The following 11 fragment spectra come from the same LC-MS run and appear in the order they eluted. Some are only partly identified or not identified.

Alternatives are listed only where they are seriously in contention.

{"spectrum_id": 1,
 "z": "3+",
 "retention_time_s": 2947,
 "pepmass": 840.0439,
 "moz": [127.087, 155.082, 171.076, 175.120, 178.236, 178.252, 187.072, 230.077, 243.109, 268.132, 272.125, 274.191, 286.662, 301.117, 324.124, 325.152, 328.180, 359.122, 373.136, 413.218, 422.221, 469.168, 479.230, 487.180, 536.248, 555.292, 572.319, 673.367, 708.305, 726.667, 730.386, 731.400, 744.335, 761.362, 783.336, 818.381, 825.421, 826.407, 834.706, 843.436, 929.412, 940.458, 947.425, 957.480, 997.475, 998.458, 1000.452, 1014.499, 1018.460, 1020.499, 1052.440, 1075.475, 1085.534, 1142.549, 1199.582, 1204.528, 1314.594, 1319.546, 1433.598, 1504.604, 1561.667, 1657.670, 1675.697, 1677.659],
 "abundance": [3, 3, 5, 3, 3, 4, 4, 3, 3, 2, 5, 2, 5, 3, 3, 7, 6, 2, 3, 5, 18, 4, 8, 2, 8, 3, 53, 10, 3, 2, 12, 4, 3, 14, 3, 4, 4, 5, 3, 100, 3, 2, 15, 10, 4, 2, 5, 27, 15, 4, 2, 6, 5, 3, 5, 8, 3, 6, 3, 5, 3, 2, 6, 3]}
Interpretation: GPP[+15.9949]GPGGPQGEAGEDGGAGNP[+15.9949]GTP[+15.9949]GQVR, probability 0.65; alternatively GP[+15.9949]PGPGGPQGEAGEDGGAGNP[+15.9949]GTP[+15.9949]GQVR, probability 0.05
The doubt is over which residue is modified.
Precursor neutral mass: 2517.110 Da
Fragment annotation (best match): 127.087 [a2], 155.082 [b2], 171.076 [internal-P[+15.9949]G], 175.120 [y1], 187.072 [internal-GE], 230.077 [internal-DGG], 243.109 [internal-AGN], 268.132 [b3], 272.125 [internal-P[+15.9949]GT], 274.191 [y2], 286.662 [y5^2], 301.117 [internal-DGGA], 325.152 [b4], 328.180 [y6-H2O^2], 359.122 [internal-GEDG], 373.136 [internal-AGED], 413.218 [y8-H2O^2], 422.221 [y8^2], 479.230 [b6], 536.248 [b7], 555.292 [y5-NH3], 572.319 [y5], 673.367 [y6], 730.386 [y7], 744.335 [b9-NH3], 761.362 [b9], 818.381 [b10], 825.421 [y8-H2O], 826.407 [y8-NH3], 843.436 [y8], 929.412 [b11-H2O], 940.458 [y9-NH3], 947.425 [b11], 957.480 [y9], 997.475 [y10-NH3], 1000.452 [b12-H2O], 1014.499 [y10], 1018.460 [b12], 1075.475 [b13], 1085.534 [y11], 1142.549 [y12], 1199.582 [y13], 1204.528 [b14], 1314.594 [y14], 1319.546 [b15], 1433.598 [b17], 1561.667 [b19], 1657.670 [b20-H2O], 1675.697 [b20]

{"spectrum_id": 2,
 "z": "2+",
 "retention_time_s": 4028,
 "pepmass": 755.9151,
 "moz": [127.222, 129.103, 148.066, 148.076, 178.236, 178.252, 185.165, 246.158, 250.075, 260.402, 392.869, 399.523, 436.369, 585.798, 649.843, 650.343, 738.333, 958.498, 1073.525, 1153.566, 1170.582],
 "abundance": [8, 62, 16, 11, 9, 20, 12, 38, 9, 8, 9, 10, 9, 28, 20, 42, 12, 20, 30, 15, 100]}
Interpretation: IVKPN[+0.9840]GDVVVQDAR, probability 0.90
Backbone bonds with an ion: 5 of 13 | Species: Caenorhabditis elegans | Precursor neutral mass: 1509.816 Da
Fragment annotation: 185.165 [a2], 246.158 [y2], 585.798 [y11^2], 649.843 [y12^2], 958.498 [y9], 1073.525 [y10], 1153.566 [y11-NH3], 1170.582 [y11]

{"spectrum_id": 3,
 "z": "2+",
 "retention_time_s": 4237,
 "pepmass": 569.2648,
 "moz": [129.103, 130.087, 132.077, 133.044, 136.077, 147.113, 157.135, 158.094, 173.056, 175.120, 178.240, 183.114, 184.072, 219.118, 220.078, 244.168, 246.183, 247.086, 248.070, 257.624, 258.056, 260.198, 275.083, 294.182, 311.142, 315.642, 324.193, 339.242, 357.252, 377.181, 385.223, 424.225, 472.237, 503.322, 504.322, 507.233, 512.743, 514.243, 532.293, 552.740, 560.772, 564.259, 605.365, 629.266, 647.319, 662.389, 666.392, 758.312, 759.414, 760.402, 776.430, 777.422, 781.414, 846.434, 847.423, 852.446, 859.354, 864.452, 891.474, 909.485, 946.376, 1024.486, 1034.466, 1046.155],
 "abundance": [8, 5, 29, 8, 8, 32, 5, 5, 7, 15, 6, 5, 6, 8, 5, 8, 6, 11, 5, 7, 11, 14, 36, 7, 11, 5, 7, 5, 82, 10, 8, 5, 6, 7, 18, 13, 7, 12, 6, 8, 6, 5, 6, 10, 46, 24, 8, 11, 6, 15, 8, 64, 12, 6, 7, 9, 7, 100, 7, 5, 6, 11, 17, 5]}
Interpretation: NC[+57.0215]SNGTFPIK, probability 0.90
Backbone bonds with an ion: 8 of 9 | Species: Caenorhabditis elegans | Precursor neutral mass: 1136.515 Da
Fragment annotation: 129.103 [y1-H2O], 130.087 [y1-NH3], 133.044 [C(cam) immonium], 147.113 [y1], 247.086 [a2], 258.056 [b2-NH3], 260.198 [y2], 275.083 [b2], 294.182 [y5-H2O^2], 339.242 [y3-H2O], 357.252 [y3], 504.322 [y4], 605.365 [y5], 662.389 [y6], 759.414 [y7-NH3], 776.430 [y7], 846.434 [y8-NH3]

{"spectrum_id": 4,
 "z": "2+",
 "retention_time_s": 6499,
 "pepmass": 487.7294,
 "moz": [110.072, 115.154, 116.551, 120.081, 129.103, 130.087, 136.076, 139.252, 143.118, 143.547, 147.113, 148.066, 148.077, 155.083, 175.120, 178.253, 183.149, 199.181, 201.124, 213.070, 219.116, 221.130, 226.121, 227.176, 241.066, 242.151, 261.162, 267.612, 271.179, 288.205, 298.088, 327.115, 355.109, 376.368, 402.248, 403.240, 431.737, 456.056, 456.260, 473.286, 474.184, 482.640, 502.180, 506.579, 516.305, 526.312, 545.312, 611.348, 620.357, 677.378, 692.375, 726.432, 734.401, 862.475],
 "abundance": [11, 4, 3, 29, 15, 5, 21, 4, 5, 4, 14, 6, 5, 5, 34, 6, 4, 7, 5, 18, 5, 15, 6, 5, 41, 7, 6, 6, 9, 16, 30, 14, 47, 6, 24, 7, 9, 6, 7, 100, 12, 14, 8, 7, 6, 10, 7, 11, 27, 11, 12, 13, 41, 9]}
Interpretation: C[+39.9949]PGGFANIR, probability 0.75
Precursor neutral mass: 973.444 Da
Fragment annotation: 120.081 [F immonium], 155.083 [internal-PG], 175.120 [y1], 213.070 [a2], 219.116 [internal-FA], 241.066 [b2], 271.179 [y2-NH3], 288.205 [y2], 298.088 [b3], 327.115 [a4], 355.109 [b4], 402.248 [y3], 456.260 [y4-NH3], 473.286 [y4], 474.184 [a5], 502.180 [b5], 620.357 [y5], 677.378 [y6], 734.401 [y7]

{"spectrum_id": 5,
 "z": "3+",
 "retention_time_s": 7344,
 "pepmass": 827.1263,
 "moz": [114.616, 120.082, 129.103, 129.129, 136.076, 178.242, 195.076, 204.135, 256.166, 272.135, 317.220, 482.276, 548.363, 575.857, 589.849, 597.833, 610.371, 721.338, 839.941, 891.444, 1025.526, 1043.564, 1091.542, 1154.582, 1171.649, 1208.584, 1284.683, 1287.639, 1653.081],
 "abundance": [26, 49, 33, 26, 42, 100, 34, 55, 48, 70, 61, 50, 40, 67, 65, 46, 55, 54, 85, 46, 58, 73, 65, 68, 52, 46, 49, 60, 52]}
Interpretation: RDPLKLPSTGIEQENIEQIIGK at M+1, probability 0.90
Backbone bonds with an ion: 9 of 21 | Species: Caenorhabditis elegans | Precursor neutral mass: 2478.357 Da (M+1 peak)
Fragment annotation: 129.103 [y1-H2O], 204.135 [y2], 272.135 [b2], 317.220 [y3], 482.276 [b4], 589.849 [b11^2], 610.371 [b5], 839.941 [b15^2], 1043.564 [y9], 1171.649 [y10]

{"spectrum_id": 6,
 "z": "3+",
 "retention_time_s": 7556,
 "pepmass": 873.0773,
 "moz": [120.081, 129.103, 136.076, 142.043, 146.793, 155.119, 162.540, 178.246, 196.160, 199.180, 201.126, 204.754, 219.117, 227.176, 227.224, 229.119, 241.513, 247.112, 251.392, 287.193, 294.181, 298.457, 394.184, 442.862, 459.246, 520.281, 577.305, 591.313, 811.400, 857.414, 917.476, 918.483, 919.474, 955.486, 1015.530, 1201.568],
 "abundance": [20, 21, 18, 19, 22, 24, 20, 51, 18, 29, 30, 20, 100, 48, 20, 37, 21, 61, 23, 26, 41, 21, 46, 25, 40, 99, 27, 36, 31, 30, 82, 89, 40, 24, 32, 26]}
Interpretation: LLALADDNEEEEEVEPSAAAPEFK at M+1, probability 0.90
Backbone bonds with an ion: 6 of 23 | Species: Caenorhabditis elegans | Precursor neutral mass: 2616.210 Da (M+1 peak)
Fragment annotation: 120.081 [F immonium], 129.103 [y1-H2O], 199.180 [a2], 227.176 [b2], 294.181 [y2], 459.246 [y9^2], 520.281 [y4], 591.313 [y5], 917.476 [y9], 918.483 [y9 13C], 955.486 [b9]

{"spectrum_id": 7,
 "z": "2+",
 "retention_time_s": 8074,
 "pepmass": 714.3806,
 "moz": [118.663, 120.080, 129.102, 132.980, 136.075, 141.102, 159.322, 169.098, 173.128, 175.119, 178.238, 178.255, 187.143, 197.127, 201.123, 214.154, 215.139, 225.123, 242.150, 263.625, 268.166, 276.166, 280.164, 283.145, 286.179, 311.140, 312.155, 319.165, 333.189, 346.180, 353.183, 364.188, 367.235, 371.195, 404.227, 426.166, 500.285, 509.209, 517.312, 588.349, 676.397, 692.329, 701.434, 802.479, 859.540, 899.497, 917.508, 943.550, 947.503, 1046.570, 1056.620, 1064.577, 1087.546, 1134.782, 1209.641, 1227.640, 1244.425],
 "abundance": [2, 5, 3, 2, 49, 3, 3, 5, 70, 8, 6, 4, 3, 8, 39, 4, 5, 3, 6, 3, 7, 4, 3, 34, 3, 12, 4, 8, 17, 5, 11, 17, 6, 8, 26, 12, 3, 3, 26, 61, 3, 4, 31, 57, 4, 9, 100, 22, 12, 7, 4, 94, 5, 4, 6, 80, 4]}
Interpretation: SIYFN[+0.9840]TLALAGTR, probability 0.99
Backbone bonds with an ion: 11 of 12 | Species: Caenorhabditis elegans | Precursor neutral mass: 1426.747 Da
Fragment annotation: 120.080 [F immonium], 136.075 [Y immonium], 173.128 [a2], 175.119 [y1], 187.143 [internal-TL-CO], 197.127 [internal-TL-H2O], 201.123 [b2], 215.139 [internal-TL], 242.150 [internal-LAG], 268.166 [internal-TLA-H2O], 276.166 [y2], 283.145 [internal-YF-CO], 286.179 [internal-TLA], 311.140 [internal-YF], 333.189 [y3], 346.180 [b3-H2O], 364.188 [b3], 404.227 [y4], 426.166 [internal-YFN[+0.9840]], 500.285 [y5-NH3], 517.312 [y5], 588.349 [y6], 701.434 [y7], 802.479 [y8], 899.497 [y9-H2O], 917.508 [y9], 1046.570 [y10-H2O], 1064.577 [y10], 1209.641 [y11-H2O], 1227.640 [y11]

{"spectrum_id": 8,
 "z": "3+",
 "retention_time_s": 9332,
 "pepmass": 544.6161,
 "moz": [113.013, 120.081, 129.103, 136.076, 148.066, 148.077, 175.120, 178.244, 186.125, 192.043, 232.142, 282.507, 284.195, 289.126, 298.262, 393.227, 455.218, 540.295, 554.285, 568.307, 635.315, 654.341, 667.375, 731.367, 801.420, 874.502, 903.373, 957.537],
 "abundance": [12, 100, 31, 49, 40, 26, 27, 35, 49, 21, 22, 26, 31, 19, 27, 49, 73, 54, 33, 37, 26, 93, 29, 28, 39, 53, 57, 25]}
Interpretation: VPEEVLYFNFFAR at M+1, probability 0.99
Backbone bonds with an ion: 8 of 12 | Species: Caenorhabditis elegans | Precursor neutral mass: 1630.826 Da (M+1 peak)
Fragment annotation: 120.081 [F immonium], 136.076 [Y immonium], 175.120 [y1], 393.227 [y3], 455.218 [b4], 540.295 [y4], 554.285 [b5], 654.341 [y5], 667.375 [b6], 731.367 [internal-PEEVLY], 801.420 [y6]

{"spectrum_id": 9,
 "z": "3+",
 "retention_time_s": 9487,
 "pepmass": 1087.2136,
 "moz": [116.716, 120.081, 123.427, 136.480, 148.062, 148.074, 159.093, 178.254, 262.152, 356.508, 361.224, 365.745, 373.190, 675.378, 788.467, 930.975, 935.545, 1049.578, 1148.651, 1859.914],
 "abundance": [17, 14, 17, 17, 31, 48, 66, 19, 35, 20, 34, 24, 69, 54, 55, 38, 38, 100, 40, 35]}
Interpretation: SVWIQVTSPTNWPSNANNNVNFINSIVSR at M+1, probability 0.25; alternatively SVWIQVTSPTNWPSNANNN[+0.9840]VNFINSIVSR, probability 0.20; alternatively SVWIQVTSPTNWPSN[+0.9840]ANNNVNFINSIVSR, probability 0.20; alternatively SVWIQVTSPTNWPSNAN[+0.9840]NNVNFINSIVSR, probability 0.15
Deamidation and a 13C precursor both add about 1 Da.
Precursor neutral mass: 3258.619 Da (M+1 peak)
Fragment annotation (best match): 120.081 [F immonium], 159.093 [W immonium], 262.152 [y2], 361.224 [y3], 373.190 [b3], 675.378 [y6], 788.467 [y7], 935.545 [y8], 1049.578 [y9], 1148.651 [y10], 1859.914 [y17]

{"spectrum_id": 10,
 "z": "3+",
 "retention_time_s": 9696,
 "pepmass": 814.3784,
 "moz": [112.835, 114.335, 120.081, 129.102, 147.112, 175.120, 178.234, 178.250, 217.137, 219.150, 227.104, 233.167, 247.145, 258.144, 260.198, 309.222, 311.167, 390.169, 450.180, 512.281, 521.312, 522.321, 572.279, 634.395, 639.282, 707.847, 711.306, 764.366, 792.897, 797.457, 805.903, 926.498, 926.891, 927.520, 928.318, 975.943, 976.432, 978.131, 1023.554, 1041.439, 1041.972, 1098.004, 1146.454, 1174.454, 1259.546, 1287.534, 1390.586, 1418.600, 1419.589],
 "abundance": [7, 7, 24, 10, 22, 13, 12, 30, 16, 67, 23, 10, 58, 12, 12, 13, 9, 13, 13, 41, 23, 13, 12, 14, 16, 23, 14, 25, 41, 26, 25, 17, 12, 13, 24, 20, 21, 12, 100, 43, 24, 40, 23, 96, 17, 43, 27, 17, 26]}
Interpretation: VFIMENC[+57.0215]EELMPEYLNFIK with a sodium ion in place of a proton (+21.982 Da); the site is not settled, probability 0.90
Species: Caenorhabditis elegans | Precursor neutral mass: 2440.113 Da
Fragment annotation: 120.081 [F immonium], 129.102 [y1-H2O], 147.112 [y1], 219.150 [a2], 227.104 [internal-PE], 247.145 [b2], 260.198 [y2], 390.169 [internal-PEY], 512.281 [y8^2], 521.312 [y4], 634.395 [y5], 764.366 [internal-PEYLNF], 797.457 [y6], 926.498 [y7], 975.943 [y15^2], 1023.554 [y8], 1041.439 [y16^2], 1098.004 [y17^2], 1146.454 [a9], 1174.454 [b9], 1259.546 [a10], 1287.534 [b10], 1390.586 [a11], 1418.600 [b11]

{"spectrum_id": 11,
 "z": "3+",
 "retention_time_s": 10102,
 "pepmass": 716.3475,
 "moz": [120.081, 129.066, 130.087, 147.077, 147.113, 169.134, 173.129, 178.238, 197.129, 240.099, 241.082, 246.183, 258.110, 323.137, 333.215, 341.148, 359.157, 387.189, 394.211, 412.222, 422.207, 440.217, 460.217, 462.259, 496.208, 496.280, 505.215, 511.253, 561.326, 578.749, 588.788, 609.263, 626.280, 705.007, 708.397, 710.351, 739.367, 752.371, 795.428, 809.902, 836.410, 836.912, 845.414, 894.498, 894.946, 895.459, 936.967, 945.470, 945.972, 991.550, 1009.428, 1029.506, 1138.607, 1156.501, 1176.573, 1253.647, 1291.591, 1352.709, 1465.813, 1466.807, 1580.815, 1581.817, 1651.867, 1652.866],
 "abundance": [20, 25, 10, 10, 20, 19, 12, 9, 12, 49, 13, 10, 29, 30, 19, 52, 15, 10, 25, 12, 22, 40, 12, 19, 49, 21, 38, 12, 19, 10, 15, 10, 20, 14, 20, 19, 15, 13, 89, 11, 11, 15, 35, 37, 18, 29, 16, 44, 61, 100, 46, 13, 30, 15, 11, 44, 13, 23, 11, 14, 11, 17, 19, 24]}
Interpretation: EQTVADLVDFPVSFVESVK and a potassium ion in place of a proton (+37.956 Da), position not fixed by the fragments, probability 0.90
Precursor neutral mass: 2146.021 Da
Fragment annotation: 120.081 [F immonium], 130.087 [y1-NH3], 147.113 [y1], 169.134 [internal-PV-CO], 197.129 [internal-PV], 240.099 [b2-H2O], 241.082 [b2-NH3], 246.183 [y2], 258.110 [b2], 333.215 [y3], 341.148 [b3-H2O], 359.157 [b3], 440.217 [b4-H2O], 462.259 [y4], 496.280 [y9^2], 511.253 [b5-H2O], 561.326 [y5], 708.397 [y6], 710.351 [precursor-H2O^3], 795.428 [y7], 809.902 [y14^2], 836.410 [y15-H2O^2], 836.912 [y15-H2O^2 13C], 845.414 [y15^2], 894.498 [y8], 894.946 [y16^2], 936.967 [y17-NH3^2], 945.470 [y17^2], 945.972 [y17^2 13C], 991.550 [y9], 1009.428 [b9], 1156.501 [b10], 1253.647 [y11], 1352.709 [y12], 1465.813 [y13], 1466.807 [y13 13C]

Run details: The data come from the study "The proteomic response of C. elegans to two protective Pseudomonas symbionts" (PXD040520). The biological source of the sample is Caenorhabditis elegans. Conditions of this sample: material: whole body; genotype: wild type; treatment: Pseudomonas lurida MYb11; time: 12 h post L4 (young adult); medium: peptone-free medium plates. The protease used was trypsin. Spectra from Orbitrap Fusion Lumos, fragmentation method HCD.